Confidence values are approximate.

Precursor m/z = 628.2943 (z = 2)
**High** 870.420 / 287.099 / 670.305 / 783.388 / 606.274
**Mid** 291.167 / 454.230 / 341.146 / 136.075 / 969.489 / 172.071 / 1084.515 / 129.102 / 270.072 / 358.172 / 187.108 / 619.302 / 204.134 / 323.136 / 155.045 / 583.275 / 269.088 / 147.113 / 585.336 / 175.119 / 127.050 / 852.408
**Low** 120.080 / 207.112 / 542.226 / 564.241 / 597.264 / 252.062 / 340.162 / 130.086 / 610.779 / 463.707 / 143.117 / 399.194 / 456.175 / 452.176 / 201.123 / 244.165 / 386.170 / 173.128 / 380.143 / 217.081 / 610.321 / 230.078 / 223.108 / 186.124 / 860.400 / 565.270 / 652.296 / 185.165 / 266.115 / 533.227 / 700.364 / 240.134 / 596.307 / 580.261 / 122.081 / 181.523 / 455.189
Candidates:
#1 GNDVSLSEYSGK, confident, 99%
Molecular formula: C52H82N14O22 | Precursor mass error: +1.0 ppm | Share of listed intensity explained: 73% | Cleavages seen: 10 of 11 | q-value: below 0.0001 | From protein: Glutathione peroxidase (KIW84_070258, A0A9D4ZU71) | Protein's organism: Pisum sativum
Marked peaks:
y1-H2O	129.102
y1-NH3	130.086
imm(Y)	136.075
y1	147.113
b2-NH3	155.045
b2	172.071
internal SL-CO	173.128
y2-H2O	186.124
y2-NH3	187.108
internal SL	201.123
y2	204.134
internal SE	217.081
internal ND	230.078
b3-H2O	269.088
b3-NH3	270.072
b3	287.099
y3	291.167
a4	358.172
internal SEY	380.143
b4	386.170
y4	454.230
b5-H2O	455.189
b5-NH3	456.175
y5	583.275
y6-H2O	652.296
y6	670.305
y7	783.388
y8-H2O	852.408
y8	870.420
y9	969.489
y10	1084.515

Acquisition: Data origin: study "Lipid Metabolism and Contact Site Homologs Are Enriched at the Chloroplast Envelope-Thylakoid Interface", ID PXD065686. Sampled organism(s): Lathyrus oleraceus. Sample conditions: material: chloroplast membrane fraction; extract: sucrose gradient membrane fraction, in-gel tryptic digest. The peptides result from digestion with trypsin. Instrument of acquisition: Orbitrap Eclipse.